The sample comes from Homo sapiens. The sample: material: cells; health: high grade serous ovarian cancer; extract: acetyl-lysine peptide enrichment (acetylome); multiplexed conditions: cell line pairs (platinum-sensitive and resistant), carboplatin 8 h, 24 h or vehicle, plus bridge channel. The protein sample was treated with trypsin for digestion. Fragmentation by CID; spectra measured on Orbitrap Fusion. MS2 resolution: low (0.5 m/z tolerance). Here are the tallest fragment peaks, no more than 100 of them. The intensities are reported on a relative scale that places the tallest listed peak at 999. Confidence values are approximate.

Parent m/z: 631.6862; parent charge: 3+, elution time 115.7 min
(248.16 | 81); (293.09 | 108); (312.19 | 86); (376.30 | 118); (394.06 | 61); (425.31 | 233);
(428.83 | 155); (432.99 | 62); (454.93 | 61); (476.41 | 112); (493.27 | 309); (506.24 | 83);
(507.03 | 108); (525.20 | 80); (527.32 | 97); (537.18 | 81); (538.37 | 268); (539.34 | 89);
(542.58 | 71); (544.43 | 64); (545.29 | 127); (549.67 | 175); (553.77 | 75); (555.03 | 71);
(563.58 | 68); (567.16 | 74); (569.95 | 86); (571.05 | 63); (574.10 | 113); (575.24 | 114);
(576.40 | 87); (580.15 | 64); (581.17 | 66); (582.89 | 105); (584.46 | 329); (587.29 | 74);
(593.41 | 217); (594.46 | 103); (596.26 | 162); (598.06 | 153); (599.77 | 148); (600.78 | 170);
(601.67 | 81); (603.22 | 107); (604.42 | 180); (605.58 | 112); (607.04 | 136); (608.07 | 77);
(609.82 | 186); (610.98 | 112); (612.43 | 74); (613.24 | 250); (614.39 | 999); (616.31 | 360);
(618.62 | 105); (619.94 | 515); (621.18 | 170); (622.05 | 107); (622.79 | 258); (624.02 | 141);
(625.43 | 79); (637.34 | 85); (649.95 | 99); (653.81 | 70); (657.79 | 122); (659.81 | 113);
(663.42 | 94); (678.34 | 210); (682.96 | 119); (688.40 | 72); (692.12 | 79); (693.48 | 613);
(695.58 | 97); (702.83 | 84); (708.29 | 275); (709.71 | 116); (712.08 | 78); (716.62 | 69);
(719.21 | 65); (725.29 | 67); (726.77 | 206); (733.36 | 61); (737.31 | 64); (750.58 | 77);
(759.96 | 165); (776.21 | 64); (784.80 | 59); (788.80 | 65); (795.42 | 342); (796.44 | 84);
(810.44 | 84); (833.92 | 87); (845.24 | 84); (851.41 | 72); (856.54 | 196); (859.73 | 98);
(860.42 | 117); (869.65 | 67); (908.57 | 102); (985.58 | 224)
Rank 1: [TMT6plex]-GGSYVYELSAVLIHR
Confidence in the match: 0.99
Mods: a TMT 6/10/11-plex tag on the N-terminus | Calculated monoisotopic mass: 1892.0359 Da | Share of listed intensity explained: 30% | Bond coverage: 9 of 14 | From protein: Ubiquitin carboxyl-terminal hydrolase 48 (USP48, Q86UV5) | Location: 331-345 | Precursor neutral mass: 1892.037 Da | Residues whose order the peaks leave open: G1-V5, H14-R15
Annotated peaks:
- 312.19: y(2)
- 425.31: y(3)
- 454.93: y(8)²⁺
- 493.27: b(7)²⁺
- 538.37: y(4)
- 539.34: y(4) 13C
- 584.46: b(9)-H2O²⁺
- 593.41: b(9)²⁺
- 600.78: y(10)²⁺
- 619.94: b(10)-H2O²⁺
- 637.34: y(5)
- 678.34: b(11)²⁺
- 693.48: b(5)
- 795.42: y(7)
- 796.44: y(7) 13C
- 856.54: b(6)
- 908.57: y(8)
- 985.58: b(7)